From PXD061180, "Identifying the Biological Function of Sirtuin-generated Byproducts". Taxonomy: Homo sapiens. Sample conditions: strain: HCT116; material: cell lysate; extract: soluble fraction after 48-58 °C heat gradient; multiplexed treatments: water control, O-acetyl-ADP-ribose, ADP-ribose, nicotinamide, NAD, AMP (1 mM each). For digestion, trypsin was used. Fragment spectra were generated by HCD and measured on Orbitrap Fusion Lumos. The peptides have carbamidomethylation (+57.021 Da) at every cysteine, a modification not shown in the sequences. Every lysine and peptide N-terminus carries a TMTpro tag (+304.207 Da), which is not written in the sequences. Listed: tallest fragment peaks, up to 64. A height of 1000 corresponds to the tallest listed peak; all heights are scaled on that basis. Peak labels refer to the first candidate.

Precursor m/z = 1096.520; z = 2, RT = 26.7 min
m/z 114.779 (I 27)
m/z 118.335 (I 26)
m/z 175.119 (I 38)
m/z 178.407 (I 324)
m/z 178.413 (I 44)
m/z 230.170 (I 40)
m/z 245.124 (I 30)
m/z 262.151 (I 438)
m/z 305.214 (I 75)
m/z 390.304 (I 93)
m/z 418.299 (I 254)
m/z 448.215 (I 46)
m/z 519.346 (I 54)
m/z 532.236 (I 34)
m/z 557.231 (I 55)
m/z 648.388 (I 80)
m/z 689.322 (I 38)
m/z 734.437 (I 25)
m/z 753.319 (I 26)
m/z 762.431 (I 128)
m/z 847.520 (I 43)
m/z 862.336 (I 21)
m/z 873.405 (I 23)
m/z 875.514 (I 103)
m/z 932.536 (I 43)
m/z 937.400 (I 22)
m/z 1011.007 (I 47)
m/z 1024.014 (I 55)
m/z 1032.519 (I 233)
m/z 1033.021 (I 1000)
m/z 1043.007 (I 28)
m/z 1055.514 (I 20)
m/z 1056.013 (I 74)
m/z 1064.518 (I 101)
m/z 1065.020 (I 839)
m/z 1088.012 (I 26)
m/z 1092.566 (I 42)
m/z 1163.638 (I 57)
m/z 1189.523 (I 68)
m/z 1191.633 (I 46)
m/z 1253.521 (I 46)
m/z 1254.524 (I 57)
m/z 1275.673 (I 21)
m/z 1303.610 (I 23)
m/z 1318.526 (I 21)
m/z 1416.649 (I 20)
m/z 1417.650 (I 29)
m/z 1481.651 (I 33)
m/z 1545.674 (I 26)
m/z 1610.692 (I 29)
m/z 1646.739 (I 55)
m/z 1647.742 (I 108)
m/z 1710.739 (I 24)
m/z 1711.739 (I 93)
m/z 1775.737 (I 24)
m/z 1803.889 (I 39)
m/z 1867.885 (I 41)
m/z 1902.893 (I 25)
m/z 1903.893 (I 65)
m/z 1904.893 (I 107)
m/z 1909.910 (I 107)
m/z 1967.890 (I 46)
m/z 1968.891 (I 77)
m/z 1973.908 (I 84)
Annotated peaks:
y1: 175.12
y2-NH3: 245.12
y2: 262.15
whole tag: 305.21
a1: 390.30
b1: 418.30
y4: 448.22
b2: 519.35
y5-NH3: 532.24
b3: 648.39
y7-CH4SO: 689.32
a4: 734.44
y7: 753.32
b4: 762.43
a5: 847.52
b5: 875.51
b6: 932.54
y9-CH4SO: 937.40
precursor-CH4SO++: 1064.52
precursor-NH3++: 1088.01
b7: 1092.57
a8: 1163.64
b8: 1191.63
y12-CH4SO: 1253.52
y12-CH4SO iso1: 1254.52
y16-CH4SO: 1710.74
Peptide matches:
  ITENIGCVM[+15.9949]TGM[+15.9949]TADSR (99%)
Modified residues: oxidation on M9 and oxidation on M12 | Calculated mass: 2191.0244 Da | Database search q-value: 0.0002 | Residues the ladder does not order: M9-T10, G11-T13, A14-D15